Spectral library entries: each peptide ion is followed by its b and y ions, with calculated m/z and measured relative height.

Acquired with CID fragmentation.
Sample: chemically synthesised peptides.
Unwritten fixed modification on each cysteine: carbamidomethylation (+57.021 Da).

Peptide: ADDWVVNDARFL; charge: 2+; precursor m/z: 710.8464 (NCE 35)
279.170 = 270 "y2"
302.098 = 90 "b3"
435.271 = 260 "y3"
488.178 = 160 "b4"
506.309 = 230 "y4"
560.301 = 80 "y9^2"
571.765 = 729 "b10^2"
587.246 = 490 "b5"
617.814 = 50 "y10^2"
621.336 = 210 "y5"
645.299 = 519 "b11^2"
675.328 = 50 "y11^2"
686.314 = 370 "b6"
735.378 = 679 "y6"
800.357 = 80 "b7"
834.447 = 999 "y7"
915.384 = 130 "b8"
933.515 = 330 "y8"
986.421 = 130 "b9"
1119.595 = 50 "y9"
1142.522 = 719 "b10"
1289.591 = 40 "b11"

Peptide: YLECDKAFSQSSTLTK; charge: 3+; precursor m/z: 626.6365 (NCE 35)
248.160 = 10 "y2"
277.155 = 90 "b2"
406.197 = 20 "b3"
426.227 = 30 "y8^2"
462.292 = 20 "y4"
499.761 = 60 "y9^2"
514.231 = 30 "b8^2"
535.280 = 40 "y10^2"
549.324 = 60 "y5"
557.747 = 10 "b9^2"
566.228 = 30 "b4"
599.327 = 30 "y11^2"
636.356 = 110 "y6"
656.841 = 40 "y12^2"
665.293 = 20 "b11^2"
681.255 = 10 "b5"
736.856 = 220 "y13^2"
764.415 = 50 "y7"
801.377 = 999 "y14^2"
809.350 = 20 "b6"
851.447 = 90 "y8"
857.919 = 110 "y15^2"
866.398 = 20 "b15^2"
880.387 = 40 "b7"
998.515 = 10 "y9"
1027.455 = 40 "b8"
1114.487 = 10 "b9"

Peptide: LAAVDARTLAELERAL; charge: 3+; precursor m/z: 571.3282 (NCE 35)
185.128 = 50 "b2"
256.166 = 40 "b3"
301.187 = 10 "y5^2"
355.234 = 30 "b4"
359.240 = 30 "y3"
399.727 = 10 "b8^2"
401.227 = 20 "y7^2"
456.269 = 70 "b9^2"
470.261 = 20 "b5"
488.283 = 120 "y4"
491.788 = 70 "b10^2"
556.309 = 120 "b11^2"
586.343 = 20 "y10^2"
601.367 = 80 "y5"
612.851 = 80 "b12^2"
621.862 = 110 "y11^2"
677.372 = 30 "b13^2"
679.375 = 220 "y12^2"
728.910 = 260 "y13^2"
730.409 = 80 "y6"
755.423 = 40 "b14^2"
764.428 = 999 "y14^2"
790.941 = 170 "b15^2"
798.447 = 20 "b8"
799.947 = 160 "y15^2"
801.446 = 130 "y7"
911.531 = 20 "b9"
982.568 = 20 "b10"
1111.611 = 20 "b11"

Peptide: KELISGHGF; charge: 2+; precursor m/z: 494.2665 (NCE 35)
166.086 = 60 "y1"
223.108 = 210 "y2"
242.660 = 20 "b4^2"
258.145 = 160 "b2"
360.167 = 250 "y3"
365.698 = 20 "y7^2"
371.229 = 170 "b3"
383.216 = 639 "b7^2"
411.727 = 949 "b8^2"
417.188 = 130 "y4"
484.313 = 300 "b4"
504.220 = 529 "y5"
571.345 = 80 "b5"
617.304 = 430 "y6"
628.366 = 140 "b6"
730.388 = 799 "y7"
765.425 = 340 "b7"
822.447 = 30 "b8"
859.431 = 999 "y8"